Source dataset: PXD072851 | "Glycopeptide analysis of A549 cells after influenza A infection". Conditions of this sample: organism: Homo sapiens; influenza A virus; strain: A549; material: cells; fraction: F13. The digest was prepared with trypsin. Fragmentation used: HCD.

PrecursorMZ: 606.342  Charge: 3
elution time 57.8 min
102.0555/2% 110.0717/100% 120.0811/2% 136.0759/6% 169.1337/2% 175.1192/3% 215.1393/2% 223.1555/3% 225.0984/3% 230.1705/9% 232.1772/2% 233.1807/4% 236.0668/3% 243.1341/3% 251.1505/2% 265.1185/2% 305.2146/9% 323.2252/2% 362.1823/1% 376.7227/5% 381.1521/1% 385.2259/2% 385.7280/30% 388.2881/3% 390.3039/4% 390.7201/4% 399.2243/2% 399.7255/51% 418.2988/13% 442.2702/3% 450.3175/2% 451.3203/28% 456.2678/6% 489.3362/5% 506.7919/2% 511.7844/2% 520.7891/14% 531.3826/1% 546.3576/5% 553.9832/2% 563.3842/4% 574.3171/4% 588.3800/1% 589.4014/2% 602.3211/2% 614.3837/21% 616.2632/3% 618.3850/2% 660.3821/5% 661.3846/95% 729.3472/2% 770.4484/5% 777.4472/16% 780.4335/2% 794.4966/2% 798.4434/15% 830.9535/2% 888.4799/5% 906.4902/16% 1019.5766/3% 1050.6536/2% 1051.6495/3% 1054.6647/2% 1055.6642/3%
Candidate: [TMTpro]-LAGDHIEYYK[TMTpro]
Confidence in the match: 0.99
Close rivals: none
Elemental formula: C72[13C]14H131N15[15N]4O23; Share of listed intensity explained: 78%; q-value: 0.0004; Neutral mass: 1816.004 Da; Order not shown by the fragments: none
Ions assigned: y1 (451.32); y2 (614.38); y3 (777.45); y4 (906.49); y5 (1019.58); b1 (418.30); b2 (489.34); b3 (546.36); b4 (661.38); b5 (798.44); b5(2+) (399.73); b6(2+) (456.27); b7(2+) (520.79); b8(2+) (602.32); y4-H2O (888.48); b5-H2O (780.43); b5-H2O(2+) (390.72); b7-H2O(2+) (511.78); a1 (390.30); a5 (770.45); internal IE-CO (215.14); internal HI-CO (223.16); internal IE (243.13); internal HI (251.15); internal AGDH (381.15); imm. E (102.06); imm. H (110.07); imm. Y (136.08); cleaved tag (305.21)